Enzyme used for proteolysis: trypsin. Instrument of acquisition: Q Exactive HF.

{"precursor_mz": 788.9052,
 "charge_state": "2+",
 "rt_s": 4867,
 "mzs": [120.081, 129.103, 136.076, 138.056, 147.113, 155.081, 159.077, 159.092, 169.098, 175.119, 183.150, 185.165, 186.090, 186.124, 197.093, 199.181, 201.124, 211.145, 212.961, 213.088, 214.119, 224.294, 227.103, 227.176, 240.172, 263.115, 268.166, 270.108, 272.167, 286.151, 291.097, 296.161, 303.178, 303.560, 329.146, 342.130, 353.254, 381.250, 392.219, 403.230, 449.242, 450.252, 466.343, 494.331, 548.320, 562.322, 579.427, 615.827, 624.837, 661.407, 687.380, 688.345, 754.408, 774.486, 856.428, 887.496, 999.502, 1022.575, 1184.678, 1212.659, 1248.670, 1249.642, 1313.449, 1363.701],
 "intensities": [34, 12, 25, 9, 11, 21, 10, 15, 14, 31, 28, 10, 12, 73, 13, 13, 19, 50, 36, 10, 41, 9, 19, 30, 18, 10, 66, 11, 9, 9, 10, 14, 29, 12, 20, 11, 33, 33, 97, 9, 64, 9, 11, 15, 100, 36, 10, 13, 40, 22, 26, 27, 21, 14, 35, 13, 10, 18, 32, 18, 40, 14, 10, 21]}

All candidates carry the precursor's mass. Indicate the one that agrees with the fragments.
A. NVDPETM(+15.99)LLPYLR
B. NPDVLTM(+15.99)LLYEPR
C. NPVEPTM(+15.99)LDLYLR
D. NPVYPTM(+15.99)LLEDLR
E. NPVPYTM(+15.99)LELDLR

The peptide is NVDPETM(+15.99)LLPYLR (A).

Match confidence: confident, 99%
Fragment assignments: y1 175.119, y4 548.320, y5 661.407, y6 774.486, y8 1022.575, y10 1248.670, y10^2 624.837, y11 1363.701, b2 214.119, b3 329.146, y10-64 1184.678, y10-18^2 615.827, b2-17 197.093, a2 186.124, internal DPE 342.130, immonium Y 136.076